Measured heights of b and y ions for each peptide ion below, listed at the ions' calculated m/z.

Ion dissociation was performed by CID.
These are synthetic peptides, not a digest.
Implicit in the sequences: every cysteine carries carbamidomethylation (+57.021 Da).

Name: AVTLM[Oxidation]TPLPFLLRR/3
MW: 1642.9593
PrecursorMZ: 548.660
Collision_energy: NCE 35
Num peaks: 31
166.114 1 y_2(2+)
171.113 3 b_2
175.119 1 y_1
222.656 1 y_3(2+)
272.160 4 b_3
279.198 1 y_4(2+)
331.220 1 y_2
352.732 1 y_5(2+)
385.245 2 b_4
401.258 1 y_6(2+)
444.304 1 y_3
457.800 1 y_7(2+)
506.327 3 y_8(2+)
532.280 2 b_5
556.851 10 y_9(2+)
557.388 9 y_4
630.368 26 y_10(2+)
633.328 1 b_6
686.910 24 y_11(2+)
704.457 1 y_5
730.380 1 b_7
735.431 1 b_13(2+)
737.434 100 y_12(2+)
786.968 1 y_13(2+)
801.509 1 y_6
843.464 1 b_8
940.517 1 b_9
1011.646 1 y_8
1087.586 1 b_10
1200.670 1 b_11
1469.855 1 b_13

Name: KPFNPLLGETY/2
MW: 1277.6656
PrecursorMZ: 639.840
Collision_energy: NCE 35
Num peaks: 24
182.081 4 y_1
226.155 2 b_2
283.129 46 y_2
349.205 1 b_6(2+)
373.223 4 b_3
405.747 1 b_7(2+)
412.171 2 y_3
434.258 1 b_8(2+)
469.193 7 y_4
487.266 13 b_4
498.779 7 b_9(2+)
549.303 100 b_10(2+)
582.277 17 y_5
584.319 1 b_5
695.361 1 y_6
697.403 30 b_6
792.414 25 y_7
810.487 79 b_7
867.509 13 b_8
906.457 4 y_8
996.551 72 b_9
1053.525 2 y_9
1097.599 25 b_10
1150.578 1 y_10

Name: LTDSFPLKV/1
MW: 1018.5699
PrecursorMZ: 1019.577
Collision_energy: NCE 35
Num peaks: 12
330.166 3 b_3
359.265 3 y_3
417.198 1 b_4
456.318 100 y_4
564.266 9 b_5
603.386 11 y_5
661.319 6 b_6
690.419 58 y_6
774.403 14 b_7
805.445 14 y_7
902.498 72 b_8
906.493 5 y_8

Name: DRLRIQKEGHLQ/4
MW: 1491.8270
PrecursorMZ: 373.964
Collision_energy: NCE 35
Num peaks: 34
147.076 6 y_1
181.112 1 b_4(3+)
199.113 1 y_3(2+)
218.806 1 b_5(3+)
237.798 1 y_6(3+)
260.160 5 y_2
261.493 1 b_6(3+)
271.164 2 b_4(2+)
272.135 1 b_2
280.484 1 y_7(3+)
292.145 1 y_5(2+)
304.191 1 b_7(3+)
318.179 1 y_8(3+)
327.706 1 b_5(2+)
347.205 5 b_8(3+)
356.193 2 y_6(2+)
385.219 1 b_3
391.735 5 b_6(2+)
397.219 1 y_3
407.907 1 y_10(3+)
411.899 67 b_10(3+)
420.222 1 y_7(2+)
449.593 100 b_11(3+)
454.241 4 y_4
455.783 41 b_7(2+)
459.941 1 y_11(3+)
520.304 1 b_8(2+)
541.320 1 b_4
548.815 1 b_9(2+)
583.283 1 y_5
617.344 3 b_10(2+)
654.405 1 b_5
673.886 1 b_11(2+)
711.378 1 y_6

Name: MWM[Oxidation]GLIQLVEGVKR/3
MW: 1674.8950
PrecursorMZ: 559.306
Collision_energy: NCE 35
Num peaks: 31
175.119 2 y_1
230.156 1 y_4(2+)
294.677 1 y_5(2+)
303.214 1 y_2
318.127 26 b_2
344.211 2 y_6(2+)
402.282 1 y_3
459.304 9 y_4
465.162 13 b_3
521.324 12 y_9(2+)
522.184 9 b_4
577.866 6 y_10(2+)
588.346 11 y_5
606.377 55 y_11(2+)
635.268 6 b_5
679.895 100 y_12(2+)
687.415 8 y_6
748.352 2 b_6
751.399 1 b_13(2+)
772.935 89 y_13(2+)
800.499 5 y_7
876.411 4 b_7
928.557 3 y_8
989.495 3 b_8
1041.641 2 y_9
1088.563 1 b_9
1154.726 1 y_10
1211.747 1 y_11
1217.606 1 b_10
1274.627 1 b_11
1373.696 1 b_12

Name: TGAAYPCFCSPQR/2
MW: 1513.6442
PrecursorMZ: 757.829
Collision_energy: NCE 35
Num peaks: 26
230.114 2 b_3
301.151 4 b_4
303.178 1 y_2
400.230 3 y_3
464.214 16 b_5
477.700 1 y_7(2+)
487.262 5 y_4
526.226 9 y_8(2+)
561.267 1 b_6
607.758 12 y_9(2+)
643.276 2 y_10(2+)
647.293 3 y_5
678.795 1 y_11(2+)
707.306 1 y_12(2+)
721.297 1 b_7
794.361 2 y_6
868.366 1 b_8
954.392 3 y_7
1028.396 2 b_9
1051.445 100 y_8
1115.428 2 b_10
1212.481 1 b_11
1214.508 8 y_9
1285.545 1 y_10
1340.540 1 b_12
1356.582 1 y_11

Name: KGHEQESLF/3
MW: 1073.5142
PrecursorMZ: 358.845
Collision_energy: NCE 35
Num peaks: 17
162.095 1 b_3(2+)
166.086 88 y_1
186.124 1 b_2
226.616 1 b_4(2+)
279.170 2 y_2
290.646 1 b_5(2+)
323.183 1 b_3
355.167 1 b_6(2+)
366.202 1 y_3
455.225 100 b_8(2+)
473.717 1 y_8(2+)
495.245 1 y_4
580.284 1 b_5
623.304 1 y_5
709.326 1 b_6
752.346 1 y_6
796.358 1 b_7

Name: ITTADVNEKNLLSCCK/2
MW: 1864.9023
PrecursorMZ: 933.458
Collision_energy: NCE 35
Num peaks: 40
307.143 11 y_2
316.187 1 b_3
387.224 3 b_4
467.174 20 y_3
486.753 2 b_9(2+)
502.251 9 b_5
511.760 4 y_8(2+)
554.206 83 y_4
576.281 2 y_9(2+)
600.317 4 b_11(2+)
601.319 7 b_6
633.302 4 y_10(2+)
656.859 3 b_12(2+)
667.290 36 y_5
682.837 45 y_11(2+)
700.375 20 b_13(2+)
715.362 7 b_7
740.350 23 y_12(2+)
775.869 21 y_13(2+)
780.374 30 y_6
780.390 30 b_14(2+)
826.393 100 y_14(2+)
844.405 16 b_8
860.406 7 b_15(2+)
876.916 42 y_15(2+)
894.417 62 y_7
972.500 7 b_9
1022.512 45 y_8
1086.543 9 b_10
1151.555 26 y_9
1199.627 25 b_11
1265.598 76 y_10
1312.711 50 b_12
1364.666 38 y_11
1399.743 10 b_13
1479.693 23 y_12
1550.730 5 y_13
1559.773 7 b_14
1651.778 5 y_14
1719.804 2 b_15

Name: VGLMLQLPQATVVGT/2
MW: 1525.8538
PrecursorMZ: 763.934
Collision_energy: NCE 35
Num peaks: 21
270.181 1 b_3
276.155 3 y_3
375.224 2 y_4
401.222 3 b_4
476.271 2 y_5
514.306 9 b_5
547.309 1 y_6
642.364 25 b_6
755.448 100 b_7
772.420 30 y_8
852.501 1 b_8
885.504 21 y_9
980.560 3 b_9
1013.563 5 y_10
1051.597 6 b_10
1126.647 5 y_11
1152.645 7 b_11
1251.713 27 b_12
1257.687 1 y_12
1350.781 5 b_13
1407.803 1 b_14

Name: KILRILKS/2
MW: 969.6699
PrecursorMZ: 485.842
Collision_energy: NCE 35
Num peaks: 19
234.145 5 y_2
242.186 3 b_2
256.189 1 b_4(2+)
308.711 1 y_5(2+)
312.731 1 b_5(2+)
347.229 3 y_3
355.270 4 b_3
365.253 1 y_6(2+)
369.273 4 b_6(2+)
421.795 5 y_7(2+)
433.321 100 b_7(2+)
460.313 2 y_4
511.371 4 b_4
616.414 3 y_5
624.456 23 b_5
729.498 20 y_6
737.540 41 b_6
842.582 17 y_7
865.635 3 b_7

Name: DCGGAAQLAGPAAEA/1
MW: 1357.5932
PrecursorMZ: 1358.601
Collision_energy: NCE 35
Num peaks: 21
390.108 1 b_4
458.225 4 y_5
461.145 1 b_5
515.246 8 y_6
532.182 2 b_6
586.283 11 y_7
660.241 3 b_7
699.367 21 y_8
773.325 29 b_8
827.426 20 y_9
844.362 72 b_9
898.463 7 y_10
901.383 39 b_10
969.500 2 y_11
998.436 2 b_11
1026.521 4 y_12
1069.473 26 b_12
1083.543 12 y_13
1140.510 70 b_13
1243.574 6 y_14
1269.553 100 b_14

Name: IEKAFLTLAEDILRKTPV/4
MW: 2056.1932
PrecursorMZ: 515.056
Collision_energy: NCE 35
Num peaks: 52
186.118 1 b_3(2+)
200.799 1 y_5(3+)
215.139 8 y_2
238.494 1 y_6(3+)
243.134 6 b_2
276.188 1 y_7(3+)
295.171 1 b_5(2+)
300.695 1 y_5(2+)
316.187 1 y_3
351.713 8 b_6(2+)
357.237 1 y_6(2+)
357.545 1 y_9(3+)
371.229 1 b_3
381.224 4 y_10(3+)
402.237 7 b_7(2+)
413.779 16 y_7(2+)
418.919 17 y_11(3+)
442.266 2 b_4
452.601 14 y_12(3+)
458.779 6 b_8(2+)
471.293 5 y_8(2+)
490.296 4 y_13(3+)
494.297 2 b_9(2+)
535.814 21 y_9(2+)
538.647 1 b_14(3+)
539.319 1 y_14(3+)
571.332 100 y_10(2+)
581.345 1 b_15(3+)
589.334 6 b_5
605.696 23 y_16(3+)
615.028 1 b_16(3+)
616.332 2 b_11(2+)
627.874 35 y_11(2+)
647.379 3 b_17(3+)
648.710 18 y_17(3+)
678.398 45 y_12(2+)
702.419 10 b_6
729.416 1 b_13(2+)
734.940 3 y_13(2+)
803.466 9 b_7
807.467 1 b_14(2+)
808.475 1 y_14(2+)
826.551 1 y_7
843.993 2 y_15(2+)
871.514 1 b_15(2+)
916.550 1 b_8
941.578 1 y_8
970.564 1 b_17(2+)
972.562 1 y_17(2+)
987.587 1 b_9
1141.658 1 y_10
1344.741 1 b_12

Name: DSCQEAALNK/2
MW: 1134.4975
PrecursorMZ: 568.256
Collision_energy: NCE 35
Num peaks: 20
203.066 2 b_2
261.156 46 y_2
323.182 1 y_6(2+)
363.097 11 b_3
374.240 50 y_3
387.211 1 y_7(2+)
445.277 52 y_4
467.227 100 y_8(2+)
491.155 11 b_4
510.743 12 y_9(2+)
516.314 43 y_5
620.198 27 b_5
645.357 39 y_6
691.235 30 b_6
762.272 41 b_7
773.415 43 y_7
875.356 51 b_8
933.446 11 y_8
989.399 16 b_9
1020.478 1 y_9

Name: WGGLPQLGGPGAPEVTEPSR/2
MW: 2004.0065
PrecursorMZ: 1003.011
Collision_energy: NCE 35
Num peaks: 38
301.130 2 b_3
359.204 11 y_3
414.214 2 b_4
488.246 4 y_4
511.266 1 b_5
570.288 1 y_11(2+)
589.294 11 y_5
639.325 5 b_6
688.362 8 y_6
747.881 1 y_15(2+)
752.409 11 b_7
796.407 100 y_16(2+)
809.430 7 b_8
817.405 2 y_7
852.949 4 y_17(2+)
866.452 9 b_9
881.460 4 y_18(2+)
909.971 2 y_19(2+)
914.458 59 y_8
963.505 1 b_10
985.495 7 y_9
1020.526 1 b_11
1042.516 2 y_10
1091.563 23 b_12
1139.569 31 y_11
1188.616 1 b_13
1196.591 24 y_12
1253.612 48 y_13
1317.659 5 b_14
1366.696 15 y_14
1416.727 6 b_15
1494.755 2 y_15
1517.775 3 b_16
1591.807 21 y_16
1646.817 11 b_17
1704.891 1 y_17
1761.913 1 y_18
1830.902 1 b_19